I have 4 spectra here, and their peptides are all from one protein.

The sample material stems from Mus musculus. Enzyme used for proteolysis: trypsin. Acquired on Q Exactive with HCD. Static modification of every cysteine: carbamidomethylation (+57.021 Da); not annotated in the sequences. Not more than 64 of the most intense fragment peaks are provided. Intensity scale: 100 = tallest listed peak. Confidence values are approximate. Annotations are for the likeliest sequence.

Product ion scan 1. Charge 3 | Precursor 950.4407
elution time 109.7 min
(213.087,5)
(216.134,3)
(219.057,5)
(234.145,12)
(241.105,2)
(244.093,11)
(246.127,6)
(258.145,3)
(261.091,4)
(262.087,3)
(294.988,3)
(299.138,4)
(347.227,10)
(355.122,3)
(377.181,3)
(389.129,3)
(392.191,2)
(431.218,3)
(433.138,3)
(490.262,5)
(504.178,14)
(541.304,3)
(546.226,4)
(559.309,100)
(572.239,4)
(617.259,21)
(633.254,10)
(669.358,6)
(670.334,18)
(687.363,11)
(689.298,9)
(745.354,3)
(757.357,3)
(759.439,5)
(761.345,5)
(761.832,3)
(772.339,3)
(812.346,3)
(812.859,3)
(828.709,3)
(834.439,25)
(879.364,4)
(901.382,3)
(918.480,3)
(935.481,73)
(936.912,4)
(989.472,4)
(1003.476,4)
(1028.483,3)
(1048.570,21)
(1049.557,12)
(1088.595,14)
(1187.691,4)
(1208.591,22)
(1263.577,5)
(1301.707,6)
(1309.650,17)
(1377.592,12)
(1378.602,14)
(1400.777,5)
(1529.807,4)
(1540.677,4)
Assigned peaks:
y2+ +SK: 234.145
y3+ +L: 347.227
y5+ +PD: 559.309
y6+ +Q: 687.363
y7+ +F: 834.439
y8+ +T: 935.481
y9+ +I: 1048.570
y10+ +C: 1208.591
y11+ +T: 1309.650
b3+ +AGD: 244.093
b5+ +ME: 504.178
b6+ +L: 617.259
b7+ +K: 745.354
b9+ +PF: 989.472
b13+: 1377.592
b13++: 689.298
b14+ +Y: 1540.677
b16++ +TC: 901.382
y2-H2O+: 216.134
y5-H2O+: 541.304
y6-H2O+: 669.358
y6-NH3+: 670.334
b14-H2O++: 761.832
b15-H2O++: 812.346
b15-NH3++: 812.859
internal PD: 213.087
internal ME: 261.091
internal TC: 262.087
internal TFQ: 377.181
internal SGED: 389.129
internal GDME: 433.138
internal ITFQ: 490.262
internal PFSGED: 633.254
b13+ iso1: 1378.602
Top candidate: AGDMELKPFSGEDYTCITFQPDLSK
Confidence in the match: 99%

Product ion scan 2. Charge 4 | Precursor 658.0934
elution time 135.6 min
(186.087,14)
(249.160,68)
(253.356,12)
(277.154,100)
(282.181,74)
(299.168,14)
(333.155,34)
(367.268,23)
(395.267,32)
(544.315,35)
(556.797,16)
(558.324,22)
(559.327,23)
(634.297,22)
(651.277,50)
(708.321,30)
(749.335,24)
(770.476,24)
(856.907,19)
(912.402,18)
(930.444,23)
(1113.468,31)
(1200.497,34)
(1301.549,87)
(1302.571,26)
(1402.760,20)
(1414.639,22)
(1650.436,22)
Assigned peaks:
y5+: 634.297
y6+ +D: 749.335
y7+ +Y: 912.402
y9+ +SN: 1113.468
y10+ +S: 1200.497
y11+ +T: 1301.549
y11++: 651.277
y12+ +L: 1414.639
y15++ +GQL: 856.907
y16++ +F: 930.444
b2+ +IY: 277.154
b5+ +VPA: 544.315
b7+ +LI: 770.476
a2+: 249.160
internal GQ: 186.087
internal PAL: 282.181
internal FGQ: 333.155
internal PALI: 395.267
Top candidate: IYVPALIFGQLLTSSNYDDDEKK
Confidence in the match: 99%

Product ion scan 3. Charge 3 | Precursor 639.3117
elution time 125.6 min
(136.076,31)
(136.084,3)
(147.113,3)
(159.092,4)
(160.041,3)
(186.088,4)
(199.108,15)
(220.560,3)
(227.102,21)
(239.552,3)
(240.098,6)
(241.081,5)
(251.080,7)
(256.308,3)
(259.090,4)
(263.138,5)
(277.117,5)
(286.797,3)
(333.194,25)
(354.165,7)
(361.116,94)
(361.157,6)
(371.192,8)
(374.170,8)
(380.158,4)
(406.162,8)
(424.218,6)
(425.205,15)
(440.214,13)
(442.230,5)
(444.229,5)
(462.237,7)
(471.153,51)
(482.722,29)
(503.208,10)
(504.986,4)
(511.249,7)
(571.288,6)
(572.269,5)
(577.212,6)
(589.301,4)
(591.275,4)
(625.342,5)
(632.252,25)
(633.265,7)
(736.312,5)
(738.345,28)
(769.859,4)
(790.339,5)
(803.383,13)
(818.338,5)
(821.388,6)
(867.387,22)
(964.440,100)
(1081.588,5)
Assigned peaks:
y1+ +K: 147.113
y2+ +W: 333.194
y3+ +E: 462.237
y4+ +E: 591.275
y5+ +F: 738.345
y6+ +E: 867.387
y7+ +P: 964.440
y7++: 482.722
b3+ +QEI: 371.192
b4+ +A: 442.230
b5+ +F: 589.301
y3-H2O+: 444.229
y5-NH3++: 361.157
b2-H2O+: 240.098
b2-NH3+: 241.081
b3-NH3+: 354.165
b4-H2O+: 424.218
b4-NH3+: 425.205
b5-H2O+: 571.288
b5-NH3+: 572.269
b7-H2O+: 821.388
internal PE-CO: 199.108
internal PE: 227.102
internal EE: 259.090
internal EF: 277.117
internal PEF: 374.170
internal EFE: 406.162
internal PEFEE: 632.252
internal PEFEEW: 818.338
imm(Y): 136.076
imm(W): 159.092
Top candidate: QEIAFYSLPEFEEWK
Confidence in the match: 99%

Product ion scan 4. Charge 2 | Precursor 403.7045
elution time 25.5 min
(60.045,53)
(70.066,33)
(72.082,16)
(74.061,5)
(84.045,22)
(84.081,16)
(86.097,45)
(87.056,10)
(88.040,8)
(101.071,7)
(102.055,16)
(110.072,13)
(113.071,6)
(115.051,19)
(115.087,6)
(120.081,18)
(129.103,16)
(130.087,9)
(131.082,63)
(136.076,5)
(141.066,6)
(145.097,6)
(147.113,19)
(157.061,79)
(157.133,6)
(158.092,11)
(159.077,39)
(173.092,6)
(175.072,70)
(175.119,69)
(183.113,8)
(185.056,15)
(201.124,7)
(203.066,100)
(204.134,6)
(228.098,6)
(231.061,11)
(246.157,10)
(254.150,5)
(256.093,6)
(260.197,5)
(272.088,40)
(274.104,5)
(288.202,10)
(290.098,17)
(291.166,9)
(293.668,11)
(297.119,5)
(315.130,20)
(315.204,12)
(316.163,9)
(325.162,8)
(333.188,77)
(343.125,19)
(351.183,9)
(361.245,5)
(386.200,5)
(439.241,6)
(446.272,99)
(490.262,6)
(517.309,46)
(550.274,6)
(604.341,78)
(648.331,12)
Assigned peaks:
y1+ +R: 175.119
y2+ +A: 246.157
y3+ +S: 333.188
y4+ +L: 446.272
y5+ +A: 517.309
y6+ +S: 604.341
b2+ +SD: 203.066
b3+ +S: 290.098
y1-NH3+: 158.092
y3-NH3+: 316.163
y6-H2O++: 293.668
y7-H2O++: 351.183
b2-H2O+: 185.056
b3-H2O+: 272.088
b4-H2O+: 343.125
a1+: 60.045
a2+: 175.072
internal SA-CO: 131.082
internal SA-H2O: 141.066
internal SA: 159.077
internal LS-H2O: 183.113
internal LS: 201.124
internal DSA-H2O: 256.093
internal DSA: 274.104
imm(L/I): 86.097
imm(D): 88.040
Top candidate: SDSALSAR
Confidence in the match: 99%

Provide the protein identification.
DNA topoisomerase 2-alpha (Top2a, Q01320).